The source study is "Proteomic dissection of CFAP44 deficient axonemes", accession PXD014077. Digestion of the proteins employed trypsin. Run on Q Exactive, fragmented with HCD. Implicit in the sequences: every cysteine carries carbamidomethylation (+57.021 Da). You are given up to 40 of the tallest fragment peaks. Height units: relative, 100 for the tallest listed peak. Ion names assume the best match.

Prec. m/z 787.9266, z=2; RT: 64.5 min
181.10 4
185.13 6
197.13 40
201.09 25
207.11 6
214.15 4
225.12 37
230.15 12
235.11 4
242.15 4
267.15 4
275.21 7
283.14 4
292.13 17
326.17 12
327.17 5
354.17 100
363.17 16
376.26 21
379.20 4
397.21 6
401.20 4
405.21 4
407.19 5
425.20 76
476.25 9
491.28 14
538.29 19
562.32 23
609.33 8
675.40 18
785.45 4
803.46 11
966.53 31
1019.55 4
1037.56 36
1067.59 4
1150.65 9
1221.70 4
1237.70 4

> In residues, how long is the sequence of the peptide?
Number of residues: 14.

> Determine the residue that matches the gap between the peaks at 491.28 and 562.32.
For a gap of 71.04, the match is alanine (A), with residue mass 71.04.

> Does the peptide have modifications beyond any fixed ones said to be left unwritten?
Yes; cyclisation to pyroglutamate on the N-terminus.

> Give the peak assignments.
275.21 [y2 +KK], 376.26 [y3 +T], 491.28 [y4 +D], 562.32 [y5 +A], 675.40 [y6 +I], 803.46 [y7 +Q], 966.53 [y8 +Y], 1037.56 [y9 +A], 1150.65 [y10 +L], 225.12 [b2 +[Gln->pyro-Glu]-QI], 354.17 [b3 +E], 425.20 [b4 +A], 538.29 [b5 +L], 609.33 [b6 +A], 785.45 [y7-H2O], 1019.55 [y9-H2O], 207.11 [b2-H2O], 407.19 [b4-H2O], 197.13 [a2], 326.17 [a3], 397.21 [a4], 185.13 [internal AL], 201.09 [internal EA], 214.15 [internal QI-CO], 230.15 [internal TK], 235.11 [internal AY], 242.15 [internal QI], 292.13 [internal YQ], 363.17 [internal AYQ], 401.20 [internal IADT], 405.21 [internal YQI], 476.25 [internal LAYQ]

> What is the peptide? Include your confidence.
1) [Gln->pyro-Glu]-QIEALAYQIADTKK (firm)

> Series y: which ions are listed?
y2, y3, y4, y5, y6, y7, y8, y9 and y10.

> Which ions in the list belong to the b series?
b2, b3, b4, b5 and b6.

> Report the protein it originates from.
Lysine--tRNA ligase (LMXM_15_0230, E9AQ24), residues 10 to 23.